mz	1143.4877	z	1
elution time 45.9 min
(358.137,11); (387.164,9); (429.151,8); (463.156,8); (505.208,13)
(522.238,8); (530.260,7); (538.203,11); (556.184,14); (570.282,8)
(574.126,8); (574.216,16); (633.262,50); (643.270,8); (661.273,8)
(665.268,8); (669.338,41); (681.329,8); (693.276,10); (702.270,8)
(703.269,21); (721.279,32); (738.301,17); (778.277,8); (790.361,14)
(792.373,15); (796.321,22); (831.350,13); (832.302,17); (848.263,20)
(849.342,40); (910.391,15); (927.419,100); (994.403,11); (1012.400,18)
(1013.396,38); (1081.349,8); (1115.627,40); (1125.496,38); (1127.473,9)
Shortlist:
#1 SEPMEFQYL 0.99
Molecular formula: C52H74N10O17S | Calculated mass: 1142.4954 Da | Precursor mass error: -13.1 ppm | Explained intensity: 57% | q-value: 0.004 | From protein: Transcription factor p65 (RELA, Q04206) | Residues: 281-289 | Order not fixed by the main ion series: S1-E2, P3-E5
Fragment annotation: internal EPM at 358.137; internal PMEF at 505.208; y4 at 570.282; b5 at 574.216; internal PMEFQ at 633.262; y5-H2O at 681.329; a6 at 693.276; b6-H2O at 703.269; b6 at 721.279; internal PMEFQY at 796.321; b7-NH3 at 832.302; b7 at 849.342; y7-NH3 at 910.391; y7 at 927.419; b8-H2O at 994.403; b8 at 1012.400; prec-H2O at 1125.496

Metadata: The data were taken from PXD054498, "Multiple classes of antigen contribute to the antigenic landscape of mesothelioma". Sample species: Homo sapiens. Pleural effusion cells lysed; HLA class I complexes immunoprecipitated with W6/32 on Protein A resin, eluted with 10% acetic acid, filtered through a 5 kDa cutoff; Evosep One Whisper 20 SPD, timsTOF Pro 2 DDA with iRT peptides. Sample conditions: material: pleural effusion cells; clinical group: epithelioid malignant pleural mesothelioma; extract: HLA class I peptides (W6/32 immunoprecipitation). Enzyme field: none; sample not digested. Acquired on Bruker Daltonics timsTOF series.